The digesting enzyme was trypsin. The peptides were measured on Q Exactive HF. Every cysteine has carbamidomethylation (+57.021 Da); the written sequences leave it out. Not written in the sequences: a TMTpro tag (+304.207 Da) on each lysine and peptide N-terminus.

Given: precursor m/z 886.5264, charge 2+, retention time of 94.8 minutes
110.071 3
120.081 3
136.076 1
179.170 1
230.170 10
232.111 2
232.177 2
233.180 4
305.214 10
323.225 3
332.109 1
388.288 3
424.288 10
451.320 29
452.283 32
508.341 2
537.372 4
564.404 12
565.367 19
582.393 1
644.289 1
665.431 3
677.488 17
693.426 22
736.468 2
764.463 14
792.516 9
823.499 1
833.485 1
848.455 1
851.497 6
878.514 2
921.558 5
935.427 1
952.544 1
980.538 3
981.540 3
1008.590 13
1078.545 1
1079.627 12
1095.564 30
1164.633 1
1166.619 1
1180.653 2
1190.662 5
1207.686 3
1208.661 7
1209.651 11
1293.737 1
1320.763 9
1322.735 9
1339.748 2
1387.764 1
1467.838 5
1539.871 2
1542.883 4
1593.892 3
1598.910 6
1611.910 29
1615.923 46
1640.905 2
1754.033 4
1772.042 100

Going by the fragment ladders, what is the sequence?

The precursor at m/z 886.5264 with charge 2+ has a neutral mass of 1771.038 Da.

From the C-terminus, the y series, with water plus one proton (19.018) as its origin:
y1 451.320: +432.302 = K(+304.21)
y2 564.404: +113.084 = L/I
y3 677.488: +113.084 = L/I
y4 792.516: +115.028 = D
y5 921.558: +129.042 = E
y6 1008.590: +87.032 = S
y7 1079.627: +71.037 = A
y8 1207.686: +128.059 = Q
y9 1320.763: +113.077 = L/I
Remainder from the last y ion to MH+: 451.28 = F with the terminal +304.21

From the N-terminus, the b series, with one proton (1.007) as its origin:
b1 452.283: +451.276 = F with the terminal +304.21
b2 565.367: +113.084 = L/I
b3 693.426: +128.059 = Q
b4 764.463: +71.037 = A
b5 851.497: +87.034 = S
b6 980.538: +129.041 = E
b7 1095.564: +115.026 = D
Spacing between the final b ion and MH+ minus water: 658.47 = a gap of unknown composition

The spectrum is assigned to FIQASEDLLK, calculated mass 1771.038 Da. The mass differences alone cannot distinguish L from I.

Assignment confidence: 99%
Peak labels: Imm-F 120.08 | cleaved tag 305.21 | internal SED 332.11 | a1 424.29 | y1 451.32 | b1 452.28 | a2 537.37 | y2 564.40 | b2 565.37 | a3 665.43 | y3 677.49 | b3 693.43 | a4 736.47 | b4 764.46 | y4 792.52 | a5 823.50 | b5-H2O 833.49 | b5 851.50 | y5 921.56 | a6 952.54 | b6 980.54 | b6 isotope 981.54 | y6 1008.59 | b7-NH3 1078.55 | y7 1079.63 | b7 1095.56 | y8-NH3 1190.66 | y8 1207.69 | y9 1320.76 | precursor 1772.04